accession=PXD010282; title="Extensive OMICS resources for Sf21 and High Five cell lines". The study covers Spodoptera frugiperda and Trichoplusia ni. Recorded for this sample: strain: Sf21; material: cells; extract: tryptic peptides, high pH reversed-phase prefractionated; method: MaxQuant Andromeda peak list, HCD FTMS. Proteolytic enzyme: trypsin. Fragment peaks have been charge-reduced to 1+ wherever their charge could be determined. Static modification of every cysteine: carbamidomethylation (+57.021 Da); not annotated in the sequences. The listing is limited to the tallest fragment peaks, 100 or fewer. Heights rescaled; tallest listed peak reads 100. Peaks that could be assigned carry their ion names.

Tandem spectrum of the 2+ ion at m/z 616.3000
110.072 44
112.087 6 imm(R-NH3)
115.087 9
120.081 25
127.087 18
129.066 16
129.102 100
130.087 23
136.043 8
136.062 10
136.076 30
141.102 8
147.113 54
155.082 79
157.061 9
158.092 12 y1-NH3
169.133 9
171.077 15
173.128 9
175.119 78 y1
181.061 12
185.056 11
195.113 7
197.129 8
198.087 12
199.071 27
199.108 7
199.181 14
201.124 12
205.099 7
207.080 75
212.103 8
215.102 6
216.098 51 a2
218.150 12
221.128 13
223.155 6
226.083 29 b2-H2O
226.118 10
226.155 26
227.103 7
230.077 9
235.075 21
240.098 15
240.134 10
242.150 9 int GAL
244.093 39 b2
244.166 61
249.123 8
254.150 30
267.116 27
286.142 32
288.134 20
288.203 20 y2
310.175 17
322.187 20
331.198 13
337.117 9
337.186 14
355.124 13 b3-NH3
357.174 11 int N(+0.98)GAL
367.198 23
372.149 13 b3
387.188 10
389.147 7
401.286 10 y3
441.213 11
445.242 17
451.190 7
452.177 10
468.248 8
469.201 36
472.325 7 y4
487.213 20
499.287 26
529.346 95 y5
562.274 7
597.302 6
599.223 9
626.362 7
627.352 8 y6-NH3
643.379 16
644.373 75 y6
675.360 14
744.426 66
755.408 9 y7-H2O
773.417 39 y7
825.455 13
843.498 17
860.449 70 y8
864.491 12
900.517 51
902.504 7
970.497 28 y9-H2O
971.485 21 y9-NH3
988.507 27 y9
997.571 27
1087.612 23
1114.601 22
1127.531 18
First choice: NEQSEN(+0.98)GALLR
Match confidence: 99%
Modified residues: deamidation on N6 | Formula: C49H82N16O21 | Calculated mass: 1230.5840 Da | Backbone bonds with an ion: 9 of 10 | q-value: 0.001 | Observed mass: 1230.585 Da